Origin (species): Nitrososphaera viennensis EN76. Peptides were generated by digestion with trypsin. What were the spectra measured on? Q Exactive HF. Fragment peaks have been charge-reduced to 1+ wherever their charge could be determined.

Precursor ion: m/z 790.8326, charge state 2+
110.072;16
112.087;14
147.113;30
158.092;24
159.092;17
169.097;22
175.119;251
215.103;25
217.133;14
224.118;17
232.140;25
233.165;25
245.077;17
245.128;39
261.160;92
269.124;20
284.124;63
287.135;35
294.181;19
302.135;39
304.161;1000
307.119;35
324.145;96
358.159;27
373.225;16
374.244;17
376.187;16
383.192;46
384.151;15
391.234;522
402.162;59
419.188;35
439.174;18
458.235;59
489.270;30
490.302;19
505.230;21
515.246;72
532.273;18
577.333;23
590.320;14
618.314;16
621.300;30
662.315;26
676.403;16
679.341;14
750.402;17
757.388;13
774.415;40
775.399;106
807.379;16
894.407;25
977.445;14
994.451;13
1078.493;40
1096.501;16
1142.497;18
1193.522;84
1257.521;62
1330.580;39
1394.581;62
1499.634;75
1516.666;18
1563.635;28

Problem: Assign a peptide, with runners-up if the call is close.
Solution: WHDTM(ox)SWYPEGR - 99%

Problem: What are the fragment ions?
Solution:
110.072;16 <imm H>
112.087;14 <imm R-NH3>
147.113;30 <?>
158.092;24 <y1-NH3+>
159.092;17 <imm W>
169.097;22 <?>
175.119;251 <y1+>
215.103;25 <?>
217.133;14 <?>
224.118;17 <?>
232.140;25 <y2+>
233.165;25 <?>
245.077;17 <?>
245.128;39 <?>
261.160;92 <?>
269.124;20 <?>
284.124;63 <?>
287.135;35 <?>
294.181;19 <?>
302.135;39 <?>
304.161;1000 <?>
307.119;35 <?>
324.145;96 <b2+>
358.159;27 <?>
373.225;16 <?>
374.244;17 <?>
376.187;16 <?>
383.192;46 <?>
384.151;15 <?>
391.234;522 <?>
402.162;59 <?>
419.188;35 <?>
439.174;18 <b3+>
458.235;59 <y4+>
489.270;30 <?>
490.302;19 <?>
505.230;21 <?>
515.246;72 <?>
532.273;18 <?>
577.333;23 <?>
590.320;14 <?>
618.314;16 <?>
621.300;30 <y5+>
662.315;26 <?>
676.403;16 <?>
679.341;14 <?>
750.402;17 <?>
757.388;13 <?>
774.415;40 <?>
775.399;106 <?>
807.379;16 <y6+>
894.407;25 <y7+>
977.445;14 <y8-CH4SO+>
994.451;13 <?>
1078.493;40 <y9-CH4SO+>
1096.501;16 <?>
1142.497;18 <y9+>
1193.522;84 <y10-CH4SO+>
1257.521;62 <y10+>
1330.580;39 <y11-CH4SO+>
1394.581;62 <y11+>
1499.634;75 <?>
1516.666;18 <?>
1563.635;28 <?>

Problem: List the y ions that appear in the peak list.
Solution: y1, y2, y4, y5, y6, y7, y9, y10 and y11.

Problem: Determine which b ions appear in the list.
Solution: b2 and b3.

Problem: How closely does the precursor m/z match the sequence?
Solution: Calculated m/z: 790.8330; error: -0.5 ppm.